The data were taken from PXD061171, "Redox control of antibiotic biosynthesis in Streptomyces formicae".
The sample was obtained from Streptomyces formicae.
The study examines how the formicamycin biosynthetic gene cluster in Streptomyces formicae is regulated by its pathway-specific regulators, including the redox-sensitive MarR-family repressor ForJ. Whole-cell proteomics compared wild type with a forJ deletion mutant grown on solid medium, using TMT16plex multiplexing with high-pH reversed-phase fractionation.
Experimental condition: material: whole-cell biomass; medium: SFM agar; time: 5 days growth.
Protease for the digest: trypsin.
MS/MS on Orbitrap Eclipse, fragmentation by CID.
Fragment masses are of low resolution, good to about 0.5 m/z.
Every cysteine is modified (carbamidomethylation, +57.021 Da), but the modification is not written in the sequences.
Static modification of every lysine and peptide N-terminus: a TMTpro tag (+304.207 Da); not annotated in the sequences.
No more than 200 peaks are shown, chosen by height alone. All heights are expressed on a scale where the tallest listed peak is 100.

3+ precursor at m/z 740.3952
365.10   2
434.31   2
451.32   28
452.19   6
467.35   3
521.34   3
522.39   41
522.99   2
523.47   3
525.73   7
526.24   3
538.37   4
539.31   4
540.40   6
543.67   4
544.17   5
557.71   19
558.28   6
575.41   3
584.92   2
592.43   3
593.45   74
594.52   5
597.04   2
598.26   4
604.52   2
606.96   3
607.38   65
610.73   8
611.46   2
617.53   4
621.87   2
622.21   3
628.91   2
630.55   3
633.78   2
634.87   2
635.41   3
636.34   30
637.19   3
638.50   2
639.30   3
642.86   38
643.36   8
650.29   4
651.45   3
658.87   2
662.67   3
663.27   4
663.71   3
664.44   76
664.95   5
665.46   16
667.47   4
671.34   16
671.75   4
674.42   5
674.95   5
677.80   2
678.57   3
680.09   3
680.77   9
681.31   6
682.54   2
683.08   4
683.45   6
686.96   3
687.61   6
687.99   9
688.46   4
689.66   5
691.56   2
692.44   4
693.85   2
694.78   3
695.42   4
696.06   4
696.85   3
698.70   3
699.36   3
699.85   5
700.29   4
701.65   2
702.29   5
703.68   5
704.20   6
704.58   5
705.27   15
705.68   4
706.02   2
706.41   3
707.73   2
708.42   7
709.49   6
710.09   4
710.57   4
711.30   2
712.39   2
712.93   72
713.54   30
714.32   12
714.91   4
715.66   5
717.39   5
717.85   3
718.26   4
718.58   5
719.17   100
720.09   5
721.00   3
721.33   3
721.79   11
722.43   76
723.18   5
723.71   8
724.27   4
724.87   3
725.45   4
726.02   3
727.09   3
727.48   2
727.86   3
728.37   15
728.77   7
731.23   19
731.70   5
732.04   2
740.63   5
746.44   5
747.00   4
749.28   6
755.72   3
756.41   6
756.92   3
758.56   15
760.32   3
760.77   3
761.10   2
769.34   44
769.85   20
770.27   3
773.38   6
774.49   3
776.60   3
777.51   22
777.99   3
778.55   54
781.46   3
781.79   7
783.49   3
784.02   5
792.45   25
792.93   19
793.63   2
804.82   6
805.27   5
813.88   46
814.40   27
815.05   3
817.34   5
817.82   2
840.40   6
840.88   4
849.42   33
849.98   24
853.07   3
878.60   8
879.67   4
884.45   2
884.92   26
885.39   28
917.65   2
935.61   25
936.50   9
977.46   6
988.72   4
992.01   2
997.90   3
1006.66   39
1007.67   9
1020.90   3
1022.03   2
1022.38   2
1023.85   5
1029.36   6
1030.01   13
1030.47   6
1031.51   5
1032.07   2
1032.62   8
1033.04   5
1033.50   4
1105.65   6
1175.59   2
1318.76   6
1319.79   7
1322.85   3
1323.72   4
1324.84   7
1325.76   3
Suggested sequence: ESDHGM[+15.9949]HVAGTIAAAK
Confidence: 0.99
Molecular formula: C82[13C]14H157N23[15N]4O30S; Monoisotopic mass: 2218.1661 Da; Precursor error: -1.1 ppm; Bonds covered: 13 of 15; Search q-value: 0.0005; Species: Streptomyces formicae; Precursor neutral mass: 2218.164 Da
Annotated peaks: y1 (451.32), y1+i (452.19), b2 (521.34), y2 (522.39), b7^2 (557.71), y3 (593.45), y3+i (594.52), b8^2 (607.38), b3 (636.34), b3+i (637.19), b9^2 (642.86), y4 (664.44), b10^2 (671.34), b11-18^2 (712.93), b11^2 (721.79), b12-18^2 or b12-17^2 (769.85), b4 (773.38), b4+i (774.49), y5 (777.51), b12^2 (778.55), y13^2 (792.45), b13^2 (813.88), b14^2 (849.42), y6 (878.60), y6+i (879.67), b15^2 (884.92), y7 (935.61), y7+i (936.50), b6 (977.46), y8 (1006.66), y8+i (1007.67)